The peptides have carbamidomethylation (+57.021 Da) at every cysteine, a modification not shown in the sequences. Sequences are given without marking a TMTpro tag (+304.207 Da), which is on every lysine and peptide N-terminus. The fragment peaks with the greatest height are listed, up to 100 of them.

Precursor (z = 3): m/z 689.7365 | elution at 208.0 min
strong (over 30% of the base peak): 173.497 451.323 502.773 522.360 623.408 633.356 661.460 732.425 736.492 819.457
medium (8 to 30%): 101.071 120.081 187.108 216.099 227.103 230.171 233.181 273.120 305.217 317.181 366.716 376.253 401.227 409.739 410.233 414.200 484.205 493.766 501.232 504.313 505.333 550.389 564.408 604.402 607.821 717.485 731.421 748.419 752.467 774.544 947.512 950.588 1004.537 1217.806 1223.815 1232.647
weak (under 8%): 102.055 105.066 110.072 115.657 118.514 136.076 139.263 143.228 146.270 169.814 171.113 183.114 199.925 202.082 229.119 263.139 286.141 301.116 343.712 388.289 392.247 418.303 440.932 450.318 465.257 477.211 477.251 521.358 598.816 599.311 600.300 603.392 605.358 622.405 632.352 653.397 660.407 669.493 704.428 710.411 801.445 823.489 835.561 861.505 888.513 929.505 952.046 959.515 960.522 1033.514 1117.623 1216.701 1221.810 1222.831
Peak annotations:
101.071  immonium Q
171.113  int. GL
187.108  int. VS
216.099  int. SQ
229.119  int. Q(deam)V
273.120  int. SQG
286.141  int. GLD
305.217  intact tag
376.253  b1
414.200  int. QGLD
451.323  y1
504.313  b2
505.333  y2-17
522.360  y2
605.358  a3
623.408  y3
633.356  b3
704.428  a4
732.425  b4
736.492  y4
801.445  b5-18
819.457  b5
835.561  y5
929.505  b6-18
947.512  b6
950.588  y6
1004.537  b7
1117.623  b8
1232.647  b9
Proposed sequence: AQQ(deam)VSQGLDVLTAK (0.98)
Modifications: deamidation on Q3
Formula: C78[13C]14H157N19[15N]4O29
Calculated monoisotopic mass: 2066.1869 Da
Precursor mass error: +0.4 ppm
Matched intensity: 52%
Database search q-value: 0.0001
Source protein: Vinculin (Vcl, Q64727)
Position in protein: 353-366
Taxon: Mus musculus
Precursor neutral mass: 2066.188 Da
Residues whose order the peaks leave open: none

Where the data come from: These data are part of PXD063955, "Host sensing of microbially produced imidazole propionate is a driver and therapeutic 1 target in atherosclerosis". The sample was obtained from Mus musculus. Proteolysis: trypsin. Instrument = Orbitrap Fusion; fragmentation = HCD.